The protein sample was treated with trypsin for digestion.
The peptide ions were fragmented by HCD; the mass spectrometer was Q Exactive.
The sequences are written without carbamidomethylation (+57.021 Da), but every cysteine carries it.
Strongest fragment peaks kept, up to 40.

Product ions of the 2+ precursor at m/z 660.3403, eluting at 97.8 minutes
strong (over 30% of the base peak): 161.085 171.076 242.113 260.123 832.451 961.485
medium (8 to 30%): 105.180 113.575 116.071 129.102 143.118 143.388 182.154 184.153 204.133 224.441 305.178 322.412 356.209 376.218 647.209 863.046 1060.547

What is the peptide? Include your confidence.
STAVEEVDIATGK
Assignment confidence: 99%

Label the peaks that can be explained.
mz,ion
242.113,b3-H2O
961.485,y9
171.076,b2-H2O
260.123,b3
305.178,y3
129.102,y1-H2O
1060.547,y10
376.218,y4
204.133,y2

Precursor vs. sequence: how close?
The error is +3.3 ppm relative to the theoretical m/z of 660.3381.

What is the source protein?
Uncharacterized protein (PHYPA_005970, A0A2K1KMS7), residues 122 to 134.